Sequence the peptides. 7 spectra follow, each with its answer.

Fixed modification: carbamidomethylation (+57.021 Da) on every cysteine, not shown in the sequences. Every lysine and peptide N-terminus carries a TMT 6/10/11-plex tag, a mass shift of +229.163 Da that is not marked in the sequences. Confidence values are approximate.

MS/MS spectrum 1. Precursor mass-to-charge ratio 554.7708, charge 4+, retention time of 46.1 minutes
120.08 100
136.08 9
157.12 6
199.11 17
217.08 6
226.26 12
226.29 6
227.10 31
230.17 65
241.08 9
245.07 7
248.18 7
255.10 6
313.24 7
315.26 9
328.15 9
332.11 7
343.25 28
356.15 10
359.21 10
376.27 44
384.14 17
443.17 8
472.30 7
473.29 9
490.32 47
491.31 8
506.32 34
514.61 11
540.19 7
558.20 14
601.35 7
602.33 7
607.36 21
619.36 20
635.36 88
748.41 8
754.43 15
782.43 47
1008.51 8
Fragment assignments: 376.27 y1; 490.32 y2; 619.36 y3; 343.25 b1; 506.32 b2; 635.36 b3; 782.43 b4; 1008.51 b6; 473.29 y2-NH3; 601.35 y3-H2O; 602.33 y3-NH3; 315.26 a1; 607.36 a3; 754.43 a4; 199.11 int(PE-CO); 217.08 int(TD); 227.10 int(PE); 245.07 int(DE); 328.15 int(PET); 332.11 int(TDD); 443.17 int(PETD); 558.20 int(PETDD); 120.08 immonium F; 136.08 immonium Y; 230.17 whole tag
Top candidate: IYEFPETDDEEENK
Chance of being right: 0.99
Theoretical neutral mass: 2215.0574 Da
Cleavages seen: 8 of 13
Protein: Septin-7 (SEPTIN7, Q16181)
Position in protein: 222-235
Taxon: Homo sapiens
Order not shown by the fragments: P5-E6, T7-E11

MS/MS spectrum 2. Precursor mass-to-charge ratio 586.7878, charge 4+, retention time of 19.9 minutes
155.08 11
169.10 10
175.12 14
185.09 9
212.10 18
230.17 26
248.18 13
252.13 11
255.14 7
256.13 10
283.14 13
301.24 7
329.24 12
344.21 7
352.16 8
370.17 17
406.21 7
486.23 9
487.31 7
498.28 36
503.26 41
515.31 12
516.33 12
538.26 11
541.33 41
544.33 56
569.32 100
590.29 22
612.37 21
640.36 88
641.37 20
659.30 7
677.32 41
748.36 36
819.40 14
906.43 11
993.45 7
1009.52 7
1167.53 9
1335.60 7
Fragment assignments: 175.12 y1; 406.21 y4; 503.26 y5; 252.13 y5++; 590.29 y6; 677.32 y7; 748.36 y8; 819.40 y9; 906.43 y10; 993.45 y11; 1167.53 y13; 1335.60 y15; 344.21 b2; 498.28 b4; 569.32 b5; 640.36 b6; 1009.52 b11; 486.23 y5-NH3; 659.30 y7-H2O; 541.33 a5; 612.37 a6; 155.08 int(GP); 169.10 int(AP); 185.09 int(SP); 212.10 int(GPG); 256.13 int(ASP); 283.14 int(GPGA); 370.17 int(PGGAS); 230.17 whole tag
Top candidate: GGPGAAPGGASPASSSSAASSPSSGR
Chance of being right: 0.99
Theoretical neutral mass: 2343.1254 Da
Cleavages seen: 15 of 25
Protein: Krueppel-like factor 16 (KLF16, Q9BXK1)
Position in protein: 89-114
Taxon: Homo sapiens
Order not shown by the fragments: G1-G2, P3-G4, P7-S11, P12-A13, S23-G25

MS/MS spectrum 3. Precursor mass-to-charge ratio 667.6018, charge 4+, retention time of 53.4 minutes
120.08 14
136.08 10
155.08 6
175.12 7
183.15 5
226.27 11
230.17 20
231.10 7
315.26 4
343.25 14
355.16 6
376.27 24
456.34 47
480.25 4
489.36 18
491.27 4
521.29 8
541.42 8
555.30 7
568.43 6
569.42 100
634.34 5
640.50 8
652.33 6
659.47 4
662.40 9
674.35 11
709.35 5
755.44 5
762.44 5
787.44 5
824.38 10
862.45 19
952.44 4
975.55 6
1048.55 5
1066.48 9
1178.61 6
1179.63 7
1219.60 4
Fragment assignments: 376.27 y1; 489.36 y2; 659.47 y4; 521.29 b2; 652.33 b3; 709.35 b4; 824.38 b5; 952.44 b6; 1066.48 b7; 480.25 int(PGPID); 136.08 immonium Y; 230.17 whole tag
Top candidate: YQMGDQNVYPGPIDNSGLLK
Chance of being right: 0.90
Theoretical neutral mass: 2666.3780 Da
Cleavages seen: 9 of 19
Protein: Ubiquitin carboxyl-terminal hydrolase 15 (USP15, Q9Y4E8)
Position in protein: 53-72
Taxon: Homo sapiens
Order not shown by the fragments: Y1-Q2, V8-S16, G17-L18

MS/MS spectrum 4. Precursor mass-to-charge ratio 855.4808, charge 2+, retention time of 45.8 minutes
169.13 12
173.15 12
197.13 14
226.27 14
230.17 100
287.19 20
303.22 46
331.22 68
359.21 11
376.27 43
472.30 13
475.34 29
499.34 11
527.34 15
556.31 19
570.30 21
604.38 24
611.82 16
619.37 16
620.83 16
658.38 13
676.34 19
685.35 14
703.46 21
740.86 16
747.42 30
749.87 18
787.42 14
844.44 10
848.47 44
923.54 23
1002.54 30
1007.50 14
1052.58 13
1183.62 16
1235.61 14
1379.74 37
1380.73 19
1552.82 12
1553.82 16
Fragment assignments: 376.27 y1; 475.34 y2; 604.38 y3; 703.46 y4; 923.54 y6; 1052.58 y7; 1183.62 y8; 1379.74 y10; 331.22 b1; 527.34 b3; 658.38 b4; 787.42 b5; 844.44 b6; 1007.50 b7; 1235.61 b9; 303.22 a1; 499.34 a3; 169.13 int(PV-CO); 197.13 int(PV); 230.17 whole tag
Top candidate: TPVMEGYVEVK
Chance of being right: 0.99
Theoretical neutral mass: 1708.9475 Da
Cleavages seen: 9 of 10
Protein: Lysyl oxidase homolog 2 (LOXL2, Q9Y4K0)
Position in protein: 199-209
Taxon: Homo sapiens
Order not shown by the fragments: P2-V3

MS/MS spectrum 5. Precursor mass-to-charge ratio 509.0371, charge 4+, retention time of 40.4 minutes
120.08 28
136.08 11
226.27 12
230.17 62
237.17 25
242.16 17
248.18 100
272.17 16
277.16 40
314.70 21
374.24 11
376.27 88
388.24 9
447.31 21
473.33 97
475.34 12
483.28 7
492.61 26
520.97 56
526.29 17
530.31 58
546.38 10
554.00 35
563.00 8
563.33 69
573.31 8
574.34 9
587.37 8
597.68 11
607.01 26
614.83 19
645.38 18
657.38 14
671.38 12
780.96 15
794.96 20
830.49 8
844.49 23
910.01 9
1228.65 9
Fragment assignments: 376.27 y1; 447.31 y2; 546.38 y3; 574.34 b4; 645.38 b5; 230.17 whole tag
Top candidate: SIGSAVDQGNESIVAK
Chance of being right: 0.90
Theoretical neutral mass: 2032.1206 Da
Cleavages seen: 5 of 15
Protein: Rac GTPase-activating protein 1 (RACGAP1, Q9H0H5)
Position in protein: 203-218
Taxon: Homo sapiens
Order not shown by the fragments: S1-S4, V6-I13

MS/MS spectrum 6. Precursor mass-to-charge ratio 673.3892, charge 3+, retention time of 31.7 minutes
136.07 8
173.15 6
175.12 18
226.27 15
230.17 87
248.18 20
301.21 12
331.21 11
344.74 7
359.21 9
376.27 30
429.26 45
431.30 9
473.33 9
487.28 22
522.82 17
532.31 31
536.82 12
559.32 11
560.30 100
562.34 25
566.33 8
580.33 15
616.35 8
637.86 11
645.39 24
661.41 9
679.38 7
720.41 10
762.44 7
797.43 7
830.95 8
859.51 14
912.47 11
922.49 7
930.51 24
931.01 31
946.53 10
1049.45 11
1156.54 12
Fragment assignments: 376.27 y1; 562.34 y3; 661.41 y4; 331.21 y4++; 762.44 y5; 859.51 y6; 946.53 y7; 359.21 b1; 487.28 b4++; 536.82 b5++; 580.33 b6++; 679.38 b8++; 720.41 b9-NH3++; 230.17 whole tag
Top candidate: EKPCVSPTVGEK
Chance of being right: 0.99
Theoretical neutral mass: 2017.1486 Da
Cleavages seen: 8 of 11
Protein: Very large A-kinase anchor protein (CRYBG3, Q68DQ2)
Position in protein: 1275-1286
Taxon: Homo sapiens
Order not shown by the fragments: K2-C4, G10-E11

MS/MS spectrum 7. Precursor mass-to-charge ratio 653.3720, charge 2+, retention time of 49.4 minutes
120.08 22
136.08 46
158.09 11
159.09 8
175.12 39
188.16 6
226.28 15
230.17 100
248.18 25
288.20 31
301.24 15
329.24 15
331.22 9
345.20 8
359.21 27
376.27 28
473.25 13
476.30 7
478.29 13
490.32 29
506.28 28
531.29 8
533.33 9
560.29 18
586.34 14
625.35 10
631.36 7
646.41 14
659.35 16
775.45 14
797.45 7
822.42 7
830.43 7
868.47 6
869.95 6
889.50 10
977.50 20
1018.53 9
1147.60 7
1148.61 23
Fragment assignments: 175.12 y1; 288.20 y2; 531.29 y4; 830.43 y7; 977.50 y8; 329.24 b1; 476.30 b2; 533.33 b3; 646.41 b4; 775.45 b5; 889.50 b6; 1018.53 b7; 158.09 y1-NH3; 301.24 a1; 120.08 immonium F; 230.17 whole tag
Top candidate: VFGLENELR
Chance of being right: 0.99
Theoretical neutral mass: 1304.7291 Da
Cleavages seen: 8 of 8
Protein: Coiled-coil domain-containing protein 77 (CCDC77, Q9BR77)
Position in protein: 478-486
Taxon: Homo sapiens
Order not shown by the fragments: none

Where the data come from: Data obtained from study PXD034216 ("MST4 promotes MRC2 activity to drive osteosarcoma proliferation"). The analysed material came from Homo sapiens. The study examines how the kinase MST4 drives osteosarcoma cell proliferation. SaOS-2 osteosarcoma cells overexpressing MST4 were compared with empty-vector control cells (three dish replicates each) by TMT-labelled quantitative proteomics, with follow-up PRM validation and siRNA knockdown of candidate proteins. Conditions of this sample: strain: SaOS-2; material: osteosarcoma cells; tmt mix: MST4 overexpression and empty vector control, three replicates each. Protein digestion was performed with trypsin. The instrument was Orbitrap Fusion, and the fragmentation method was HCD.